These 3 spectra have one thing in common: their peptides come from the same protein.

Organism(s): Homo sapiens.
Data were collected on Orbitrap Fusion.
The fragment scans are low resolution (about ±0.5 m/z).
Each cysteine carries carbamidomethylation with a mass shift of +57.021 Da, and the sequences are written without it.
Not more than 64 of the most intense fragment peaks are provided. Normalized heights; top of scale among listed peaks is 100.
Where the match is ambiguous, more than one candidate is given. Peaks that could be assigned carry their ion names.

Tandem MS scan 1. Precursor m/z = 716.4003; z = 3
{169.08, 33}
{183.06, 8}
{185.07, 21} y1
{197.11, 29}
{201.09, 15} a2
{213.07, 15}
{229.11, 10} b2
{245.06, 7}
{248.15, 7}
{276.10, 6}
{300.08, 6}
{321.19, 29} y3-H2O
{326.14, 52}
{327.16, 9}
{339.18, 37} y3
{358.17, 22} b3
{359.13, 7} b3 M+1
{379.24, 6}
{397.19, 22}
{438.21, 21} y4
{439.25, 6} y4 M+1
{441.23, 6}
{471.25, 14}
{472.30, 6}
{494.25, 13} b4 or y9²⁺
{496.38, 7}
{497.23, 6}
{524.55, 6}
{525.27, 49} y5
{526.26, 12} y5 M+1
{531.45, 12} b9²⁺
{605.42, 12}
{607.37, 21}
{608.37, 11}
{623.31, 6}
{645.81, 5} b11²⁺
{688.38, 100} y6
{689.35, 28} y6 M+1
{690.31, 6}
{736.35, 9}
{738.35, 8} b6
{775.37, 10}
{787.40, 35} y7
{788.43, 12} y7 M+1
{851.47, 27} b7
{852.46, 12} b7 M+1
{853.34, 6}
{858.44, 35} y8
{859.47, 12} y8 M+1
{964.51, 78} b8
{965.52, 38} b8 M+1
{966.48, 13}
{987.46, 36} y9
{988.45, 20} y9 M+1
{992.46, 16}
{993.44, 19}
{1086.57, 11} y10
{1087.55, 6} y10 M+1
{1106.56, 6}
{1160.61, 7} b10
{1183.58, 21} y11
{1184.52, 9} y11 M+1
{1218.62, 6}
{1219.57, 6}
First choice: DLEK(+8.01)PFLLPVEAVYSVPGR(+10.01)
Estimated probability: 99%
Lower-ranked matches: none

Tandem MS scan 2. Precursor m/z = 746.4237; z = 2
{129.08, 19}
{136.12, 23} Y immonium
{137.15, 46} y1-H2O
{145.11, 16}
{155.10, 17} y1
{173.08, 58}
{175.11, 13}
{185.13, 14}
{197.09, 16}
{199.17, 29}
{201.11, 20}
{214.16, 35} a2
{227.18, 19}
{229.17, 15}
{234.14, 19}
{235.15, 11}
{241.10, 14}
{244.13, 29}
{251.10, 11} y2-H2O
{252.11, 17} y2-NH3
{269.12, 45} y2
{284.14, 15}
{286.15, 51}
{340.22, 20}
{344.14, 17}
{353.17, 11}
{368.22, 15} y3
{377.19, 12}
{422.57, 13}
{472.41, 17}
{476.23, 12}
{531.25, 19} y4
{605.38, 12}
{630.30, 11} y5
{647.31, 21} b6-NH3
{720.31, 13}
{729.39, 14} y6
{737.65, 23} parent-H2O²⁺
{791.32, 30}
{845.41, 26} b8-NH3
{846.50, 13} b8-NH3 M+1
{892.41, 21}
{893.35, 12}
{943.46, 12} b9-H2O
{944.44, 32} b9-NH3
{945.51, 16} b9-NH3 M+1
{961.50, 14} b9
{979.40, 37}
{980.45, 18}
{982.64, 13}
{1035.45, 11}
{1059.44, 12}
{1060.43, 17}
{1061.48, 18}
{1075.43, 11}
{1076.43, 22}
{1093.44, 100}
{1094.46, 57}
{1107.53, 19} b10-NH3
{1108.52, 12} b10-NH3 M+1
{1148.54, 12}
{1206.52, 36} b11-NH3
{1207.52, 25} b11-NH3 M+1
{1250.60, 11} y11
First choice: QIGVEHVVVYVNK(+8.01)
Estimated probability: 99%
Lower-ranked matches: none

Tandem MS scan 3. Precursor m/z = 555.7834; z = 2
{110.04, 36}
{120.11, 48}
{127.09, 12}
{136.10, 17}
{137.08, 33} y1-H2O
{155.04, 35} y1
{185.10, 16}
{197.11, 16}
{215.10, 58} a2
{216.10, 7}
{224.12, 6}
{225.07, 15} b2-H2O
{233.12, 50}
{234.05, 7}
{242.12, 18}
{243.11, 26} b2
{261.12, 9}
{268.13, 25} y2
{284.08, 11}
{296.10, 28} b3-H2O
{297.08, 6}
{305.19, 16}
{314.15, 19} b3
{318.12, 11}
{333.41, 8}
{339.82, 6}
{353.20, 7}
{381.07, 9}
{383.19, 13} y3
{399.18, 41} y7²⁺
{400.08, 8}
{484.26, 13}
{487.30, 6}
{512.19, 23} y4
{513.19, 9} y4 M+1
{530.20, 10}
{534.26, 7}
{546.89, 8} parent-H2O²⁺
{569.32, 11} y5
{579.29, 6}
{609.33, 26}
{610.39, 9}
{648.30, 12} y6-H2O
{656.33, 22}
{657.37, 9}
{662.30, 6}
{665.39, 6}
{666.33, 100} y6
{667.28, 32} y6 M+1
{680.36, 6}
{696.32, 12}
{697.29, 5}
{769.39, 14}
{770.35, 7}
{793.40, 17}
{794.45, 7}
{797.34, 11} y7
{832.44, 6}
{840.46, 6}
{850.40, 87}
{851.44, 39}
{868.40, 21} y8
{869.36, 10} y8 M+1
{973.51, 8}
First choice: ELAMPGEDLK(+8.01)
Estimated probability: 99%
Lower-ranked matches: none

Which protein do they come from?
Elongation factor Tu, mitochondrial (TUFM, P49411).

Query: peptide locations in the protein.
QIGVEHVVVYVNK (173-185), DLEKPFLLPVEAVYSVPGR (256-274), ELAMPGEDLK (399-408).

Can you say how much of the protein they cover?
Residues covered: 42; residues in the protein: 455; coverage: 9%.